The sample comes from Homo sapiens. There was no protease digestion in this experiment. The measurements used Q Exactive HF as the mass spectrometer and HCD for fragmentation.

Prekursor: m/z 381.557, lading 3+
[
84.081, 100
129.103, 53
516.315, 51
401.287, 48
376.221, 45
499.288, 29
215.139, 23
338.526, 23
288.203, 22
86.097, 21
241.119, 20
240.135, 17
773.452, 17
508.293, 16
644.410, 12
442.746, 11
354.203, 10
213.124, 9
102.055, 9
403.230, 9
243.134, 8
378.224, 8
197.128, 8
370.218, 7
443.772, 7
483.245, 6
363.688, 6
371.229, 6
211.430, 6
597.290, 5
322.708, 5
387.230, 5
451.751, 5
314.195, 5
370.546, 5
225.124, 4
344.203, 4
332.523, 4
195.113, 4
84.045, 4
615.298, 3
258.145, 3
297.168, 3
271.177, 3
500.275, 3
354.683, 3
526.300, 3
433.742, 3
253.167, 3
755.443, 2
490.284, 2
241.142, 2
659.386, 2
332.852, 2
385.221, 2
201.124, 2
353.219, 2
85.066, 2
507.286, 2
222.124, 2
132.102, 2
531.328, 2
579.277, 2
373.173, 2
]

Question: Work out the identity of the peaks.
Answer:
- y2 +LR, 288.203
- y3 +I, 401.287
- y4 +D, 516.315
- y5 +K, 644.410
- y5²⁺, 322.708
- y6 +E, 773.452
- y6²⁺, 387.230
- y7²⁺ +I, 443.772
- y2-NH3, 271.177
- y4-NH3, 499.288
- y5-NH3²⁺, 314.195
- y6-H2O, 755.443
- y6-H2O²⁺, 378.224
- internal IEK-H2O, 353.219
- internal IEK, 371.229
- internal EKD, 373.173
- Imm-E-H2O, 84.045
- Imm-K-NH3, 84.081
- Imm-L/I, 86.097
- Imm-E, 102.055

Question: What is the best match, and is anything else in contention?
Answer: QQIEKDILR (confidence 0.99)

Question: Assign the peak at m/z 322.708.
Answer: m/z 322.708: y5²⁺, the last 5 residues (KDILR), charge 2+.

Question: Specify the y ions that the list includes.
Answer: y2, y3, y4, y5, y6 and y7.

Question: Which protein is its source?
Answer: Adenomatous polyposis coli protein (APC, P25054), residues 222 to 230.